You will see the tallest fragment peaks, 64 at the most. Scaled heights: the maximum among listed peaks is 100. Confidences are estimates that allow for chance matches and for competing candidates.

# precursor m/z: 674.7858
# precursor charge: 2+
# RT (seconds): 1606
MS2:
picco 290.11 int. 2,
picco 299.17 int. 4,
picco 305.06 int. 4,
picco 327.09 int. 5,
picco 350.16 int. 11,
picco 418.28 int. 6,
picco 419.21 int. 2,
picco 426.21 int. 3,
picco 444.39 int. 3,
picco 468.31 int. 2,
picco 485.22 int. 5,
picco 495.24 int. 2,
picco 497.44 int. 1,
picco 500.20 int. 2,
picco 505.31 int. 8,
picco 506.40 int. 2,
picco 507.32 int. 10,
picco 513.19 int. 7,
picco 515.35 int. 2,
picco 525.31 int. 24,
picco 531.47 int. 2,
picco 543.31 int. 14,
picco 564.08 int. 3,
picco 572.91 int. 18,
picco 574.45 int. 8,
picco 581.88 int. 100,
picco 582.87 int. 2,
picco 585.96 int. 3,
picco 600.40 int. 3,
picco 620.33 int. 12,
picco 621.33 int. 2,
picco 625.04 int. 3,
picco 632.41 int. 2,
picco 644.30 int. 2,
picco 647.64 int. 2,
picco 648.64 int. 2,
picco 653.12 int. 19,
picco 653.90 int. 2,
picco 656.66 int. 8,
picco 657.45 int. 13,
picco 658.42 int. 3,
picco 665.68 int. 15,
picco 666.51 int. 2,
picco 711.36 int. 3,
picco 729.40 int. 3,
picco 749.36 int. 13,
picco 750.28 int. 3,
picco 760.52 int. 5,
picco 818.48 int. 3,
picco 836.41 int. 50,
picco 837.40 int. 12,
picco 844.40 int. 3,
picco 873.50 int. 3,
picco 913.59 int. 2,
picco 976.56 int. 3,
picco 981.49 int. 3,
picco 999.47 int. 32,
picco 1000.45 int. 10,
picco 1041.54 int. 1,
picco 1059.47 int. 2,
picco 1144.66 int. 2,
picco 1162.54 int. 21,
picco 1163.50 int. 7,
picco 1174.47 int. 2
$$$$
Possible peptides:
#1 SVYYSEDSQDR, near certain
Precursor mass error: -0.6 ppm
Share of listed intensity explained: 69%
Backbone bonds with an ion: 9 of 10
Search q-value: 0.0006
Protein match: TldD protein (SAMN02745229_01034, A0A1M5WJA1)
Protein positions: 142-152
Observed mass: 1347.557 Da
Fragment ions: 581.88 -> y9^2+ | 836.41 -> y7 | 999.47 -> y8 | 1162.54 -> y9 | 572.91 -> y9-H2O^2+ | 665.68 -> prec-H2O^2+ | 749.36 -> y6 | 837.40 -> y7 M+1 | 620.33 -> y5 | 350.16 -> b3 | 1000.45 -> y8 M+1 | 505.31 -> y4 | 1163.50 -> y9 M+1 | 513.19 -> b4 | 418.28 -> y3 | 485.22 -> a4 | 818.48 -> y7-H2O | 844.40 -> b7 | 711.36 -> b6-H2O | 981.49 -> y8-H2O | 600.40 -> b5 | 750.28 -> y6 M+1 | 729.40 -> b6 | 495.24 -> b4-H2O | 621.33 -> y5 M+1 | 290.11 -> y2 | 419.21 -> y3 M+1 | 1059.47 -> b9 | 506.40 -> y4 M+1 | 1174.47 -> b10 | 1041.54 -> b9-H2O

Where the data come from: Conditions of this sample: medium: YCFA medium. Proteins were proteolysed with trypsin. Precursor fragmentation: CID. The fragment scans are low resolution (about ±0.5 m/z).